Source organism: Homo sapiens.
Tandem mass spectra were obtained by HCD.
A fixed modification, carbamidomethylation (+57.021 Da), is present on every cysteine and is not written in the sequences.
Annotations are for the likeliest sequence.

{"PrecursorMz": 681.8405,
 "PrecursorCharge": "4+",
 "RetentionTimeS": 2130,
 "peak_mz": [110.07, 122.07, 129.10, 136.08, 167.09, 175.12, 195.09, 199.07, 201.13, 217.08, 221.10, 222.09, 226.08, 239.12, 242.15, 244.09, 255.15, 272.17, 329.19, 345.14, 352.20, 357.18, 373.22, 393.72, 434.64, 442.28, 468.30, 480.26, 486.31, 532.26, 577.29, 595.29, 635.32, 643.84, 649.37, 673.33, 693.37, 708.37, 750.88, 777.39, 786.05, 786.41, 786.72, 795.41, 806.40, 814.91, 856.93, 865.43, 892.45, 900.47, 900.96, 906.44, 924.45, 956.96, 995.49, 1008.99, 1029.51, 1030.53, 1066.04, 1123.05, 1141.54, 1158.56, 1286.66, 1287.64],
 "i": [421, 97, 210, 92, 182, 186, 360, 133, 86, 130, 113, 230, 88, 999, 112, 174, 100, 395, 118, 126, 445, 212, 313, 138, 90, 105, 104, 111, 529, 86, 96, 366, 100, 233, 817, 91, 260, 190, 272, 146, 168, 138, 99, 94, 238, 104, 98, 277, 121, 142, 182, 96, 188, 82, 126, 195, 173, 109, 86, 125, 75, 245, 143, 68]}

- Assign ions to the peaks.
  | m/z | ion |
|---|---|
| 175.12 | y1 +R |
| 272.17 | y2 +P |
| 373.22 | y3 +T |
| 486.31 | y4 +L |
| 649.37 | y5 +Y |
| 393.72 | y6 2+ +H |
| 900.47 | y7 +N |
| 1029.51 | y8 +E |
| 1158.56 | y9 +E |
| 1286.66 | y10 +K |
| 643.84 | y10 2+ |
| 693.37 | y11 2+ +V |
| 750.88 | y12 2+ +D |
| 814.91 | y13 2+ +Q |
| 865.43 | y14 2+ +T |
| 577.29 | y14 3+ |
| 900.96 | y15 2+ +A |
| 1008.99 | y17 2+ +SE |
| 1123.05 | y19 2+ +DL |
| 239.12 | b2 +TH |
| 352.20 | b3 +L |
| 480.26 | b4 +Q |
| 595.29 | b5 +D |
| 708.37 | b6 +L |
| 795.41 | b7 +S |
| 924.45 | b8 +E |
| 995.49 | b9 +A |
| 255.15 | y2-NH3 |
| 468.30 | y4-H2O |
| 1141.54 | y9-NH3 |
| 635.32 | y10-NH3 2+ |
| 806.40 | y13-NH3 2+ |
| 856.93 | y14-NH3 2+ |
| 892.45 | y15-NH3 2+ |
| 956.96 | y16-NH3 2+ |
| 221.10 | b2-H2O |
| 777.39 | b7-H2O |
| 906.44 | b8-H2O |
| 199.07 | int SE-H2O |
| 201.13 | int LS |
| 217.08 | int SE |
| 242.15 | int LQ |
| 244.09 | int QD |
| 345.14 | int TQD |
| 357.18 | int LQD |
| 110.07 | immonium H |
| 136.08 | immonium Y |

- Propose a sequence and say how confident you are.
  1. THLQDLSEATQDVKEENHYLTPR - 99%

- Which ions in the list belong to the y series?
  y1, y2, y3, y4, y5, y6, y7, y8, y9, y10, y11, y12, y13, y14, y15, y17 and y19.